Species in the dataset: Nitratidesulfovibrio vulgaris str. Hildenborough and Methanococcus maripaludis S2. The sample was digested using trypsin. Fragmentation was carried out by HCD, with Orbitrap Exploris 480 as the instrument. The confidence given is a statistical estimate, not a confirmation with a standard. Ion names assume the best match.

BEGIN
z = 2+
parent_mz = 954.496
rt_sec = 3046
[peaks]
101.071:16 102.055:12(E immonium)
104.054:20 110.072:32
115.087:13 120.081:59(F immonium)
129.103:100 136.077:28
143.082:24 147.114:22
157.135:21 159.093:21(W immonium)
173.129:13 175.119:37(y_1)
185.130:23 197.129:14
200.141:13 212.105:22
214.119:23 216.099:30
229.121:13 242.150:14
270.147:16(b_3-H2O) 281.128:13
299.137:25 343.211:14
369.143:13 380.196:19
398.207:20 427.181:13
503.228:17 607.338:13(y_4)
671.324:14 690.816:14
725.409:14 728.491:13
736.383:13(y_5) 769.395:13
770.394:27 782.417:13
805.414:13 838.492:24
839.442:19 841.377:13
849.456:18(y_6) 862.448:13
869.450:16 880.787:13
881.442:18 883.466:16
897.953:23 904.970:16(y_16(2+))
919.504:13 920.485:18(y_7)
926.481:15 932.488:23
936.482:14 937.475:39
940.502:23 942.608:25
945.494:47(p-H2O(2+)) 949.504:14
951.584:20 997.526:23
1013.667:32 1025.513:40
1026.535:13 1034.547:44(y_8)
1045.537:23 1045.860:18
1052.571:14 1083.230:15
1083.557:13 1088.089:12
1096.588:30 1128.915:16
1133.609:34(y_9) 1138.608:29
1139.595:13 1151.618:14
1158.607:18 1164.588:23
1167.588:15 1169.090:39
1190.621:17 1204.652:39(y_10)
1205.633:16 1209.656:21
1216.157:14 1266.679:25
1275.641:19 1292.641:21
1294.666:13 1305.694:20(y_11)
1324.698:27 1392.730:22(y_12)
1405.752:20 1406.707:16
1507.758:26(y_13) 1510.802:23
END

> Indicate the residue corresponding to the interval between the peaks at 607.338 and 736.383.
The interval measures 129.045 and matches glutamate (E), residue mass 129.043.

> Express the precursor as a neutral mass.
A neutral mass of 1906.977 Da follows from (m/z − 1.00728) × 2.

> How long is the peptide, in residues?
The peptide is 17 residues long.

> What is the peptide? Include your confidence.
VSTLDSTAVNALEVFWR (0.90)

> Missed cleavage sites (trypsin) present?
The peptide contains none.

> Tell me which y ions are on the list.
y1, y4, y5, y6, y7, y8, y9, y10, y11, y12, y13 and y16.

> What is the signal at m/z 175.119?
m/z: 175.119 | Ion: y_1 | Description: the last residue (R), charge 1+